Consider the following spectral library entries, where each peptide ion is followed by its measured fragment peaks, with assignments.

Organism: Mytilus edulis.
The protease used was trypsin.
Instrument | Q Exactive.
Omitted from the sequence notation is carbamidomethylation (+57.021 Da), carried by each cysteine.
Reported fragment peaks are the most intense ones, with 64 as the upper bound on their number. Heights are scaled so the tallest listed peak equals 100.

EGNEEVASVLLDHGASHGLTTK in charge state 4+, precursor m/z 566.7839
159.112 19 internal SV-CO
169.060 19 b2-H2O
169.133 14
187.107 13 internal SV
201.122 17
217.133 17
226.081 12 internal NE-H2O
238.081 11
240.133 23 internal VAS-H2O
241.081 19 internal EE-H2O
244.092 17 internal NE
248.160 13 y2
253.092 14 internal DH
258.144 15 internal VAS
259.091 16 internal EE
283.102 52 b3-H2O
283.142 13
284.087 11 b3-NH3
300.191 13 internal SVL
340.148 11
349.207 26 y3
373.134 12 internal NEE
395.117 27
412.142 25 b4-H2O
413.133 11 b4-NH3
438.240 67
460.143 11
480.759 31
504.762 67 y10²⁺
506.149 22
519.313 29 y5
524.159 14
541.189 14 b5-H2O
553.272 11 y11-H2O²⁺
559.206 15
562.276 39 y11²⁺
582.301 62
587.347 11
609.814 18 y12-H2O²⁺
618.817 68 y12²⁺
644.849 16
656.367 17 y6
666.352 16 y13-H2O²⁺
675.358 100 y13²⁺
681.364 11
692.348 13
694.386 25
716.391 40
724.894 31 y14²⁺
743.398 21 y7
768.408 64 y15²⁺
778.420 55
794.920 12 y16-H2O²⁺
795.419 16 y16-NH3²⁺
803.927 45 y16²⁺
814.429 13 y8
853.454 12 y17²⁺
863.456 32
871.458 66 y9
875.468 26
960.512 27
1008.518 31 y10
1123.541 29 y11
1236.632 16 y12
Probability: 99%

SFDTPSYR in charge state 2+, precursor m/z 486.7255
70.065 54 Imm-P
72.081 33
74.060 3 Imm-T
84.045 11
84.081 18
86.097 50
87.055 9
101.071 4
102.055 7
104.053 6
110.071 32
120.081 34 Imm-F
127.086 4
129.102 33
130.086 5
136.075 10 Imm-Y
141.102 5
144.080 4
147.112 8
157.097 9 internal PS-CO
162.091 8
169.096 3
175.089 3
175.119 22 y1
183.149 6
185.092 6 internal PS
197.128 3
199.180 4
201.122 6
203.084 5
207.112 100 a2
211.143 3
217.081 5 internal DT
217.136 6
223.155 3
227.175 5
229.118 4
235.105 12 b2
251.149 6
260.196 4
261.155 7
261.637 4 y4²⁺
263.102 4 internal FD
316.168 5
350.135 6 b3
364.687 8
413.211 6
425.214 4 y3
462.262 3
469.167 3
505.240 6 y4-NH3
522.266 30 y4
574.267 7
579.286 6
591.309 6
623.313 28 y5
627.382 12
720.331 9 y6-H2O
728.366 3
730.440 3
738.339 34 y6
764.400 3
825.419 9
879.432 4
Probability: 99%

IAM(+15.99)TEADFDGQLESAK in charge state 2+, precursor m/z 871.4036
120.080 19 Imm-F
124.959 5
129.102 58 y1-H2O
129.109 5
130.086 19 y1-NH3
136.075 15
138.054 19
140.399 6
147.112 40 y1
157.097 9
157.133 11 a2
159.092 9
173.070 8
182.520 7
183.113 7
185.092 11
185.128 22 b2
200.139 12 y2-H2O
201.139 8
202.081 11
213.087 14
215.139 19 internal LE-CO
218.150 14 y2
219.079 14 internal AM(+15.99)
221.095 7 internal M(+15.99)T-CO
231.079 17 internal M(+15.99)T-H2O
232.139 17
241.081 8
243.133 15 internal LE
245.008 6
249.090 15 internal M(+15.99)T
262.150 10
268.167 9 b3-CH4SO
299.135 9
301.116 11 internal DGQ
302.113 9
305.181 44 y3
320.130 9
332.162 48 b3
395.226 11
416.214 11 y4-H2O
434.222 39 y4
443.166 9
449.167 11 internal AM(+15.99)TE
547.307 21 y5
732.389 84 y7
837.373 14
847.415 39 y8
848.398 21
874.467 39
952.405 16
994.481 67 y9
1080.453 17
1109.513 85 y10
1180.544 100 y11
1182.568 14
1209.507 19
1243.563 12
1309.591 20 y12
1310.579 35
1392.626 11 y13-H2O
1410.637 69 y13
1411.642 74 y13 13C
Probability: 99%

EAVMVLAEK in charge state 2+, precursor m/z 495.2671
70.065 36
72.081 51 Imm-V
74.060 4
84.045 32 Imm-E-H2O
84.081 26 Imm-K-NH3
86.097 100 Imm-L/I
87.055 6
88.040 7
101.071 6
102.055 14 a1
104.053 14 Imm-M
110.071 35
120.081 46
129.066 4
129.102 33 y1-H2O
130.065 6
130.086 15 y1-NH3
132.080 5
133.042 6
136.076 14
143.117 4
147.112 24 y1
155.081 12
155.117 5
157.133 7 internal LA-CO
159.091 35
173.092 15 a2
173.128 7
175.118 10
181.060 5
183.076 7 b2-H2O
185.127 6 internal LA
185.164 4 internal VL-CO
187.086 5
193.110 6
201.086 16 b2
201.123 6
203.120 13 internal VM-CO
213.159 4 internal VL
219.148 4
223.106 5
231.115 10 internal VM
240.133 4
254.150 5
258.144 10 y2-H2O
269.105 14
276.155 8 y2
282.144 9 b3-H2O
284.196 4 internal VLA
303.096 13
328.129 5
337.185 7 y6-NH3²⁺
344.197 4 internal MVL
347.192 18 y3
380.703 4
413.184 5 b4-H2O
460.275 22 y4
470.178 9
498.254 5
559.343 20 y5
652.287 6
690.385 19 y6
789.446 4 y7
843.455 4 y8-NH3
Probability: 90%